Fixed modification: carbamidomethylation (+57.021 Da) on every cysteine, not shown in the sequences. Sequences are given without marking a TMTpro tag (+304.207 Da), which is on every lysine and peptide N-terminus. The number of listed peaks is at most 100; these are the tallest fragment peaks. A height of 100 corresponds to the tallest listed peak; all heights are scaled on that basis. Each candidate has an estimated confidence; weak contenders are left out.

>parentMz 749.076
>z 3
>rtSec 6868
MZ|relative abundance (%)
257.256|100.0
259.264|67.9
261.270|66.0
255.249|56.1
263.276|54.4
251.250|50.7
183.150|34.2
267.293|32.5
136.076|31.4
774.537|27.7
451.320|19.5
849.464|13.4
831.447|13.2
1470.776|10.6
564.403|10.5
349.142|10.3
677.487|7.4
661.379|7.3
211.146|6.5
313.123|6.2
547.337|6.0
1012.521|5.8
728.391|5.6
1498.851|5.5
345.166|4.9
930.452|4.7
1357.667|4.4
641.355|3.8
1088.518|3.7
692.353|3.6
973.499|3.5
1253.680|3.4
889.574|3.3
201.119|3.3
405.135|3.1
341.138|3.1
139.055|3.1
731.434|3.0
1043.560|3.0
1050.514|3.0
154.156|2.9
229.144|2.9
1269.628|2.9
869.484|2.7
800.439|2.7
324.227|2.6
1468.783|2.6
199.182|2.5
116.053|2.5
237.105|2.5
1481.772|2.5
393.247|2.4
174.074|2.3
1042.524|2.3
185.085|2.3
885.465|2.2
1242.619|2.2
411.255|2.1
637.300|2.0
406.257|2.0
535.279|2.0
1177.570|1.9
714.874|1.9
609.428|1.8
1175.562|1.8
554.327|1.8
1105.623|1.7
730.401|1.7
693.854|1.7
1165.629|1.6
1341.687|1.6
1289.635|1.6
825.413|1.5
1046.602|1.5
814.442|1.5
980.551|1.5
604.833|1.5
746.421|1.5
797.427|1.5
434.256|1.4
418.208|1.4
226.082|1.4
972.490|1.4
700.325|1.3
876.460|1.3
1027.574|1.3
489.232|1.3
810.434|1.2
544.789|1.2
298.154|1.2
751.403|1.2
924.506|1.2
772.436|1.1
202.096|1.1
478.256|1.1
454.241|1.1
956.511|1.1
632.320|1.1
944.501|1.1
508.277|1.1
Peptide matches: {"ELNSTYSEQDPLLK": 0.99}
Elemental formula: C87[13C]14H163N19[15N]4O33
Calculated monoisotopic mass: 2244.2135 Da
Matched intensity: 19%
Backbone bonds with an ion: 10 of 13
Stretches of unproven order: S4-T5, S7-Q9
Peak identities:
ion	m/z
imm Y	136.08
a1	406.26
b1	434.26
y1	451.32
b2	547.34
y2	564.40
b3	661.38
y3	677.49
b4-H2O	730.40
y4	774.54
b5-H2O	831.45
b5	849.46
y5	889.57
b6	1012.52

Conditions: Source organism: Cricetulus griseus. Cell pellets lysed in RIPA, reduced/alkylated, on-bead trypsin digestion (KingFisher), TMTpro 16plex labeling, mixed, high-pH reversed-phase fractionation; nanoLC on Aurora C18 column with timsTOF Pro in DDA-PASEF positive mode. Digest: trypsin. MS instrument: timsTOF Pro.